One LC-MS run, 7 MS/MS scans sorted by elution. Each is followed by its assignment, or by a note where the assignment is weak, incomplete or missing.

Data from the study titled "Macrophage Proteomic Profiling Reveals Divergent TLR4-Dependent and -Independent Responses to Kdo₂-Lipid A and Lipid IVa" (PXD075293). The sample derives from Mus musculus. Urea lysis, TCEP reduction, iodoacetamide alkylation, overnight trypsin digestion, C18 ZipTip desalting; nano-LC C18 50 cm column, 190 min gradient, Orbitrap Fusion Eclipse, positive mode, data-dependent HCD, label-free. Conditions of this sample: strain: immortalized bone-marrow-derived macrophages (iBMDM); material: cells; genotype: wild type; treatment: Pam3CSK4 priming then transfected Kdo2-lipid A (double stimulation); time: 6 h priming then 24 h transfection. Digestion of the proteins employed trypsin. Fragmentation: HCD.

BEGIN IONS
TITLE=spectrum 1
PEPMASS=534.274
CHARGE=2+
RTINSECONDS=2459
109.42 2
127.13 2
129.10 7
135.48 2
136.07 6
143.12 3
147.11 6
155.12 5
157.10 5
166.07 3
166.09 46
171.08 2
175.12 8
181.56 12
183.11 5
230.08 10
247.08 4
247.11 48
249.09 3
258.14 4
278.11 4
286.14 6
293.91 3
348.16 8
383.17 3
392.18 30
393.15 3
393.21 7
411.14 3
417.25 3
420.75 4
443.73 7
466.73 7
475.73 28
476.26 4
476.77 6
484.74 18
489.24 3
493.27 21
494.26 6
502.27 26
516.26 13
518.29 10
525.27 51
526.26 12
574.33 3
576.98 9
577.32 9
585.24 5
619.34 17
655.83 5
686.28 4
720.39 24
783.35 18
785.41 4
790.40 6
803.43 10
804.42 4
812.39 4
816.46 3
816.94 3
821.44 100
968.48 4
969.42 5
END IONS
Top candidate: VM[Oxidation]TTTTLER
Conf.: near certain, 99%
Alternatives: none found
Modifications: oxidation on M2
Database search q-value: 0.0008
From protein: Eukaryotic translation initiation factor 2 subunit 1 (Eif2s1, Q6ZWX6)
Position in protein: 236-244
Taxon: Mus musculus
Ions assigned:
* 175.12 = y1
* 183.11 = b2-CH4SO
* 247.11 = b2
* 249.09 = int M[Oxidation]T
* 348.16 = b3
* 417.25 = y3
* 475.73 = y8-H2O++
* 484.74 = y8++
* 502.27 = prec-CH4SO++
* 518.29 = y4
* 525.27 = prec-H2O++
* 619.34 = y5
* 720.39 = y6
* 803.43 = y7-H2O
* 804.42 = y7-NH3
* 821.44 = y7
* 968.48 = y8

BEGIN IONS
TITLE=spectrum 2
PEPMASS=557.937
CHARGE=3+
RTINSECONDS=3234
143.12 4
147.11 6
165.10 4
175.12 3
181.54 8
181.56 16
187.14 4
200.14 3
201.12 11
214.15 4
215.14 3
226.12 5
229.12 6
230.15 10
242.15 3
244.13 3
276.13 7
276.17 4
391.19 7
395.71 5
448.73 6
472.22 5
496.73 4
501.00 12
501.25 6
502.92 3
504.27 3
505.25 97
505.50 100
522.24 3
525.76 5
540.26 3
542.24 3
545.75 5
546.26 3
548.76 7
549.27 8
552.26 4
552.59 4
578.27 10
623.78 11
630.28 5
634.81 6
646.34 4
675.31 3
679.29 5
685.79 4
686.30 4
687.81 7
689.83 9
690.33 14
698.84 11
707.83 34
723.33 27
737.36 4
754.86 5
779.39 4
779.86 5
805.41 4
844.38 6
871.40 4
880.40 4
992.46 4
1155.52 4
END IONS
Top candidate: FQQIYSDGSDEVKR
Conf.: very likely, 90%
Alternatives: none found
Modifications: none
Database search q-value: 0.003
From protein: Protein SGT1 homolog (Sugt1, Q9CX34)
Position in protein: 284-297
Taxon: Mus musculus
Ions assigned:
* 175.12 = y1
* 276.13 = b2
* 395.71 = y7++
* 496.73 = y9++
* 552.26 = prec-NH3+++
* 578.27 = y10++
* 634.81 = y11++
* 689.83 = y12-H2O++
* 690.33 = y12-NH3++
* 698.84 = y12++
* 992.46 = y9
* 1155.52 = y10

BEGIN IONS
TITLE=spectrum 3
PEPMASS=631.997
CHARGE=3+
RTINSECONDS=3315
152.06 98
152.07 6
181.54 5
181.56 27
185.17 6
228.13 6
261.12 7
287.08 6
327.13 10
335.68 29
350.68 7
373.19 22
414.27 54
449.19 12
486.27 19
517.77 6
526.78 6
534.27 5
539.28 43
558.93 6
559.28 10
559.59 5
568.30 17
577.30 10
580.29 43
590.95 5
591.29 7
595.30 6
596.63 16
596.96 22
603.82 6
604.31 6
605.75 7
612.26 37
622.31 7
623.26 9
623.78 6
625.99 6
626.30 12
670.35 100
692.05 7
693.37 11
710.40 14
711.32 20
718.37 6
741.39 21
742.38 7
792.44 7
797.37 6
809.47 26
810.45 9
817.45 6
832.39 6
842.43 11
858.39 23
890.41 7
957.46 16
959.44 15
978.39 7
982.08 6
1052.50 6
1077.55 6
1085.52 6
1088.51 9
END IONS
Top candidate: unassigned

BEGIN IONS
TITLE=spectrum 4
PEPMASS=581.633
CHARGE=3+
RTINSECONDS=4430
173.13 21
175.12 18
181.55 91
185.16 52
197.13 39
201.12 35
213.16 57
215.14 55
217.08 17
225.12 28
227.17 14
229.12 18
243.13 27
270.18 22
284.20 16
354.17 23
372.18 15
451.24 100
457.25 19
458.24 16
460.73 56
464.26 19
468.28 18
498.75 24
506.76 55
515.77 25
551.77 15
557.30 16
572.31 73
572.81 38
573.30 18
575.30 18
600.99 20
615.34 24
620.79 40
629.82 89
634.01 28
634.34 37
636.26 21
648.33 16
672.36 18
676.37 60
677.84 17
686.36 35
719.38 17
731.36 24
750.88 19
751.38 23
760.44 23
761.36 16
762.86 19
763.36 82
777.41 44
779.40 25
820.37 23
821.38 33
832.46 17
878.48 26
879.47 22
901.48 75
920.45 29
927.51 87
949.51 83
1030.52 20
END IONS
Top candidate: EIEIDIEPTDK[Carbamidomethyl]VER
Conf.: toss-up, 40%
Alternatives: EIEIDIEPTD[Carbamidomethyl]KVER - long shot, 20%; EIEIDIEPTDKVE[Carbamidomethyl]R - long shot, 15%; another sequence or form - long shot, 25%
Same sequence; the site is what is uncertain.
Ions assigned for the leading candidate:
* 175.12 = y1
* 215.14 = a2
* 225.12 = b2-H2O
* 243.13 = b2
* 354.17 = b3-H2O
* 372.18 = b3
* 451.24 = y7++
* 506.76 = y8-H2O++
* 515.77 = y8++
* 572.31 = y9++
* 629.82 = y10++
* 677.84 = y11-NH3++
* 686.36 = y11++
* 750.88 = y12++
* 751.38 = y12++ iso1
* 901.48 = y7
* 1030.52 = y8

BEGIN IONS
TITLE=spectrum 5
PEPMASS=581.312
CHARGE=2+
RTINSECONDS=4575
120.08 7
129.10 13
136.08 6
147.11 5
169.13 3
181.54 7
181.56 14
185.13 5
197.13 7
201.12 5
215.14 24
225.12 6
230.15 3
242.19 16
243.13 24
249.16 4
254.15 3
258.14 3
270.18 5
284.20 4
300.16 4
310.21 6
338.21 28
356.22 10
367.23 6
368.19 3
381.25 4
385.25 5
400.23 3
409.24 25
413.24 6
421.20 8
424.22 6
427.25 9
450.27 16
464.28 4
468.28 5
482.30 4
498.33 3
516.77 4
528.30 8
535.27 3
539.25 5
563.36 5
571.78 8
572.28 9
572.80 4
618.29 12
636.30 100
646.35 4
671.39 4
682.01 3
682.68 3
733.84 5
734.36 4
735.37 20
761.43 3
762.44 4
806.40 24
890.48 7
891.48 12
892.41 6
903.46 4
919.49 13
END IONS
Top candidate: ELLAVPN[Deamidated]NYK
Conf.: near certain, 98%
Alternatives: none found
Modifications: deamidation on N7
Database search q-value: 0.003
From protein: Phosphoserine aminotransferase (Psat1, Q99K85)
Position in protein: 62-71
Taxon: Mus musculus
Ions assigned:
* 129.10 = y1-H2O
* 136.08 = Y immonium
* 147.11 = y1
* 169.13 = int VP-CO
* 185.13 = int LA
* 197.13 = int VP
* 215.14 = a2
* 225.12 = b2-H2O
* 243.13 = b2
* 284.20 = int LAV
* 338.21 = b3-H2O
* 356.22 = b3
* 368.19 = y6++
* 381.25 = int LAVP
* 409.24 = b4-H2O
* 424.22 = y3
* 427.25 = b4
* 539.25 = y4
* 572.80 = prec-NH3++
* 636.30 = y5
* 735.37 = y6
* 806.40 = y7
* 919.49 = y8

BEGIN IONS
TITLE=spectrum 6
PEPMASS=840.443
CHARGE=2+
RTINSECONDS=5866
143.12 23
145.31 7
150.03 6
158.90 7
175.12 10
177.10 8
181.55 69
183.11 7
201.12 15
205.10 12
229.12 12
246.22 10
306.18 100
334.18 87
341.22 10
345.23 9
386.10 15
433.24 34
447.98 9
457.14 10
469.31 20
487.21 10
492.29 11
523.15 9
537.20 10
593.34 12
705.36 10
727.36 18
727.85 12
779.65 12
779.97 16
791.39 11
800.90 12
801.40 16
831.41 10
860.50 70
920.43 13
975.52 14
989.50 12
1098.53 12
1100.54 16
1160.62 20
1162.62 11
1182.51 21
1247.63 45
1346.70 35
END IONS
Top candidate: [Carbamidomethyl]-LYVSGQDPGLTFGIR
Conf.: likely, 70%
Alternatives: another sequence or form - long shot, 30%
Ions assigned:
* 143.12 = a1
* 175.12 = y1
* 177.10 = int FG-CO
* 205.10 = int FG
* 306.18 = a2
* 334.18 = b2
* 345.23 = y3
* 433.24 = b3
* 492.29 = y4
* 593.34 = y5
* 705.36 = b6
* 860.50 = y8
* 975.52 = y9
* 1160.62 = y11
* 1247.63 = y12
* 1346.70 = y13

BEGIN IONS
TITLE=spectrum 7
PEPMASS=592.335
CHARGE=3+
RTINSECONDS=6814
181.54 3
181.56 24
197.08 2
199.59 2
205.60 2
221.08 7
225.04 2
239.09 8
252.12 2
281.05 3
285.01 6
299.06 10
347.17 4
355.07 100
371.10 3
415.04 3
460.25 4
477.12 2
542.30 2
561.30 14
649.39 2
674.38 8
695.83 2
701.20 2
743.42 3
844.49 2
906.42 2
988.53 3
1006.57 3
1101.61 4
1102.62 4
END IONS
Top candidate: KDLVSSLTSGLLTIGDR
Conf.: very likely, 90%
Alternatives: none found
Modifications: none
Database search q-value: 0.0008
From protein: ATP-citrate synthase (Acly, Q91V92)
Position in protein: 908-924
Taxon: Mus musculus
Ions assigned:
* 347.17 = y3
* 460.25 = y4
* 542.30 = b11-H2O++
* 561.30 = y5
* 674.38 = y6
* 988.53 = b10
* 1101.61 = b11
* 1102.62 = b11 iso1